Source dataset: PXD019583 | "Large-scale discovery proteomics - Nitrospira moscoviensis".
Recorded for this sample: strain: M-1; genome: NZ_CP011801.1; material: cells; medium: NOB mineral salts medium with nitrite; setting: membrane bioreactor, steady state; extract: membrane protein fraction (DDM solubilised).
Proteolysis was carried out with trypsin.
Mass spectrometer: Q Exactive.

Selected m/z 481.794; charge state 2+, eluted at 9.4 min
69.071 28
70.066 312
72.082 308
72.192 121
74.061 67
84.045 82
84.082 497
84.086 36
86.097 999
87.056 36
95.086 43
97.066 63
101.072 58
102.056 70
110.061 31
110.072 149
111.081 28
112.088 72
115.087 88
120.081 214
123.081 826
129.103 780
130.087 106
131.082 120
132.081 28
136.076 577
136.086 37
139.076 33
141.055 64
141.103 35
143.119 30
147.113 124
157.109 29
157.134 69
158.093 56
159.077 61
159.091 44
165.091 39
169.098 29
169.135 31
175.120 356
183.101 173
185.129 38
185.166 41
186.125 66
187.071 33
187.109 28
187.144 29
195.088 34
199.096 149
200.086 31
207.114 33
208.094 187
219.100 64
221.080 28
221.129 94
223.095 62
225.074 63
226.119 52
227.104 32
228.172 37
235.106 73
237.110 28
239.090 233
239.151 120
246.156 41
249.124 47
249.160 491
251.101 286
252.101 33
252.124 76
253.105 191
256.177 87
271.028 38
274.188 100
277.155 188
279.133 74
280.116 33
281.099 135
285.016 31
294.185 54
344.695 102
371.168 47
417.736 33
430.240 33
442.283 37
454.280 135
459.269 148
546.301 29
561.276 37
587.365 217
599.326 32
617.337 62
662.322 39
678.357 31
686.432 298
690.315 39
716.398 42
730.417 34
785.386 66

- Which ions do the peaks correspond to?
  - y1, 175.120
- y2, 246.156
- y4, 459.269
- y5, 587.365
- y5 2+, 294.185
- y6, 686.432
- b2, 277.155
- y1-H2O, 157.109
- y1-NH3, 158.093
- a2, 249.160
- imm(V), 72.082
- imm(K-NH3), 84.082
- imm(L/I), 86.097
- imm(N), 87.056
- imm(R-NH3), 112.088
- imm(Y), 136.076

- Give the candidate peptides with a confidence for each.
  YIVKNVAR
Chance of being right: 95%

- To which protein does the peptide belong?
  Glutamine synthetase (glnA, A0A0K2G9R8), residues 239 to 246.

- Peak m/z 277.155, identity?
  The ion b2 gives the peak at m/z 277.155; it corresponds to the first 2 residues (YI), charge 1+.

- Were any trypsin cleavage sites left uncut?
  Yes; the enzyme missed 1, after K4.